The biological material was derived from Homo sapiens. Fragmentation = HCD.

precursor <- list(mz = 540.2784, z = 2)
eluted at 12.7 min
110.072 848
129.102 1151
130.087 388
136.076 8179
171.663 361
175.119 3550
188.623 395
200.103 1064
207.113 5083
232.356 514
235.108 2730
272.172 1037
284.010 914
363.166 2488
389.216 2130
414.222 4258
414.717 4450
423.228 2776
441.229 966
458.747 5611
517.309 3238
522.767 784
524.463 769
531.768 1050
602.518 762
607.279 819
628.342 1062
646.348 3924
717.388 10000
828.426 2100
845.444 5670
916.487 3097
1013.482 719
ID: YAQAEKVDR
Posterior probability: 99%
Molecular formula: C46H74N14O16; Monoisotopic mass: 1078.5407 Da; Error: +1.4 ppm; Share of listed intensity explained: 87%; Source protein: Tetratricopeptide repeat protein 5 (TTC5, Q8N0Z6); Protein positions: 210-218; Protein's organism: Homo sapiens; Neutral mass: 1078.542 Da; Order not fixed by the main ion series: V7-D8
Explained peaks: 136.076 Y immonium, 175.119 y1, 200.103 int(AQ), 207.113 a2, 235.108 b2, 363.166 b3, 389.216 y3, 414.222 y7-H2O^2, 414.717 y7-NH3^2, 423.228 y7^2, 458.747 y8^2, 517.309 y4, 531.768 prec-NH3^2, 628.342 y5-H2O, 646.348 y5, 717.388 y6, 828.426 y7-NH3, 845.444 y7, 916.487 y8